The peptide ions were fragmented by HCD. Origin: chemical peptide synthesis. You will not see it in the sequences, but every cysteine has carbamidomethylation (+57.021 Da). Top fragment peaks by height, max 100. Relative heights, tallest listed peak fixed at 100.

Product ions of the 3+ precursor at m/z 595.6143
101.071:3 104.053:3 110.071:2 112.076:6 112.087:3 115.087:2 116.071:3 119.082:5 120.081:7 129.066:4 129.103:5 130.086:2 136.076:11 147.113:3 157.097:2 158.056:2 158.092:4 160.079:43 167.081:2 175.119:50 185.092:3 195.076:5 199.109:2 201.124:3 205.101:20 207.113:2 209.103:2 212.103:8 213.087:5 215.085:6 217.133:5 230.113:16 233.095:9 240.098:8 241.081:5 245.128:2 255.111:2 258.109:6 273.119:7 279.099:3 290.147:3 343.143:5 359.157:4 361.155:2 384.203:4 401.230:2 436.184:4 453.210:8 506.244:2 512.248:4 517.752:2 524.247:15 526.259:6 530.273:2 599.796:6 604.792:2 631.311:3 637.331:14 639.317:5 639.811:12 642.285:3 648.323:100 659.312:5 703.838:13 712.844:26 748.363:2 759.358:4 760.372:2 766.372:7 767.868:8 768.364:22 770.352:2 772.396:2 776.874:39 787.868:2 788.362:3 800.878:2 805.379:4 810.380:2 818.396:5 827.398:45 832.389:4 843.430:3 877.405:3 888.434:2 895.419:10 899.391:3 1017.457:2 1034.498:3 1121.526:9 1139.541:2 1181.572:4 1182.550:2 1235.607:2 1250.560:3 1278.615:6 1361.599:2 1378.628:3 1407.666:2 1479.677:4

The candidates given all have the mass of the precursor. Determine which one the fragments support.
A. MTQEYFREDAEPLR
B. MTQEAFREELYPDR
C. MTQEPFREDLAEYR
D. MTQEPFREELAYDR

D, sequence MTQEPFREELAYDR. b and y ions with a match: 7 for A, 8 for B, 11 for C and 15 for D.

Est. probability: 99%
Assignments: [(648.323, "y10++"), (175.119, "y1"), (827.398, "y13++"), (776.874, "y12++"), (712.844, "y11++"), (768.364, "y12-NH3++"), (205.101, "a2"), (230.113, "int. TQ"), (524.247, "y4"), (637.331, "y5"), (703.838, "y11-H2O++"), (639.811, "y10-NH3++"), (136.076, "immonium Y"), (895.419, "y7"), (233.095, "b2"), (453.210, "y3"), (767.868, "y12-H2O++"), (212.103, "int. TQ-H2O"), (240.098, "int. QE-H2O"), (766.372, "y6"), (273.119, "y2-NH3"), (120.081, "immonium F"), (258.109, "int. QE"), (1278.615, "y10-NH3"), (215.085, "b2-H2O"), (526.259, "y8++"), (599.796, "y9++"), (217.133, "int. PF-CO"), (343.143, "b3-H2O"), (818.396, "y13-H2O++"), (659.312, "int. PFREE"), (639.317, "y10-H2O++"), (158.092, "y1-NH3"), (436.184, "y3-NH3"), (359.157, "int. TQE"), (877.405, "y7-H2O"), (101.071, "immonium Q"), (290.147, "y2"), (112.087, "immonium R-NH3"), (279.099, "int. YD"), (1034.498, "y8-NH3"), (104.053, "immonium M"), (530.273, "int. EPFR"), (361.155, "b3"), (245.128, "int. PF"), (401.230, "int. PFR"), (772.396, "int. PFREEL"), (1407.666, "y11-NH3"), (748.363, "y6-H2O"), (517.752, "y8-NH3++")]